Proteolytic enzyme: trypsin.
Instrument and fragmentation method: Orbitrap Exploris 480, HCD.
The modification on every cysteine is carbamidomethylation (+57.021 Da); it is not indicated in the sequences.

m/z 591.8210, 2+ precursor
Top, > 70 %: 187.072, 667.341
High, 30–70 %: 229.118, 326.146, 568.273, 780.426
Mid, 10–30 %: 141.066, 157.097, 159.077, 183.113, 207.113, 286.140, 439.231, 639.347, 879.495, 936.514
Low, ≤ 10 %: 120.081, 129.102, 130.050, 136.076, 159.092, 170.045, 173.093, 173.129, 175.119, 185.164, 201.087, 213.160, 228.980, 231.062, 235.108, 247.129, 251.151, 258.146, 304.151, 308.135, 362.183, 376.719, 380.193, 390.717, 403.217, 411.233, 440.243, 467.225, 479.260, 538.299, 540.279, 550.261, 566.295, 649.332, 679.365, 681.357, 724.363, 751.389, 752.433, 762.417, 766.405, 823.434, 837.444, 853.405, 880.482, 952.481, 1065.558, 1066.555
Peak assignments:
129.102: int. VG-CO
157.097: int. VG
159.077: int. GE-CO
185.164: int. VI-CO
187.072: int. GE
213.160: int. VI
229.118: y2-H2O+
247.129: y2+
251.151: int. HI
286.140: y3-H2O+
304.151: y3+
308.135: b3-H2O+
326.146: b3+
362.183: int. HIE-H2O
380.193: int. HIE
390.717: b7++
403.217: y4+
411.233: a4+
439.231: b4+
467.225: int. SHIE
479.260: int. HIEV
540.279: a5+
550.261: b5-H2O+
568.273: b5+
639.347: a6+
649.332: b6-H2O+
667.341: b6+
752.433: a7+
762.417: b7-H2O+
780.426: b7+
879.495: b8+
936.514: b9+
1065.558: b10+
1066.555: b10+ 13C
Candidate peptides:
1) TSHIEVIVGEV: 99%
PTMs: none; Calculated mass: 1181.6292 Da; Precursor mass error: -1.5 ppm; Intensity explained: 80%; Backbone bonds with an ion: 8 of 10; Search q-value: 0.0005